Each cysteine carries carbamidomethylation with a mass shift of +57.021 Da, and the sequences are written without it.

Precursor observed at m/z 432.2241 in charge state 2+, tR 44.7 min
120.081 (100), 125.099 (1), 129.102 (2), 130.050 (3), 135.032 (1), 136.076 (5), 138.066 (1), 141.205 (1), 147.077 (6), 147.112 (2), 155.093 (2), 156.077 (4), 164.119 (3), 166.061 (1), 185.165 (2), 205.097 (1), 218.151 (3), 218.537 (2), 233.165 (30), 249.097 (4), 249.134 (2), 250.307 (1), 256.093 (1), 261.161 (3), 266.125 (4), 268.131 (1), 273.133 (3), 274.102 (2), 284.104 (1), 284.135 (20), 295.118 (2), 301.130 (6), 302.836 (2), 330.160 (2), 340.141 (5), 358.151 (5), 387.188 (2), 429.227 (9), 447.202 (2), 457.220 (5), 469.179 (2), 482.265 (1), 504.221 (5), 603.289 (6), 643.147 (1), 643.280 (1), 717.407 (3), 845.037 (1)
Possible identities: {"FIVGYHQ": "almost certain"}
Mods: none
Chemical formula: C42H58N10O10
Mass error: -0.1 ppm
Intensity explained: 74%
Bond coverage: 5 of 6
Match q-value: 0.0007
Taxon: Proteus mirabilis
Order taken from the database: F1-I2
Fragment matches: imm(F) = 120.081; y1-17 = 130.050; imm(Y) = 136.076; y1 = 147.077; a2 = 233.165; b2 = 261.161; y2-18 = 266.125; int YH-28 = 273.133; y2 = 284.135; int YH = 301.130; int GYH = 358.151; y3 = 447.202; int VGYH = 457.220; y4 = 504.221; y5 = 603.289

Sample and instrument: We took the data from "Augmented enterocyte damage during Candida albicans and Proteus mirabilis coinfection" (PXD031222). The study's record names Candida albicans and Proteus mirabilis HI4320. The sample: strain: HI4320; medium: KBM cell culture medium; treatment: none (unconditioned medium); time: 5 h. Proteins were digested with trypsin. Acquired on Q Exactive HF.